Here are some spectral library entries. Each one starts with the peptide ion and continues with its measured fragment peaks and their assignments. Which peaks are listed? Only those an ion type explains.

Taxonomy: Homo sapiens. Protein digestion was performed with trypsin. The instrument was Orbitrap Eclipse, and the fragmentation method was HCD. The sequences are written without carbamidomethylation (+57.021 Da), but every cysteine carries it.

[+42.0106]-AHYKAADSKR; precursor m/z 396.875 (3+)
110.071	100	H immonium
175.118	39	y1+
195.627	62	y3++
251.114	61	b2+
303.214	25	y2+
359.194	48	y9+++
390.247	57	y3+
505.273	60	y4+
576.312	53	y5+
647.347	73	y6+
775.441	26	y7+
Probability: 99%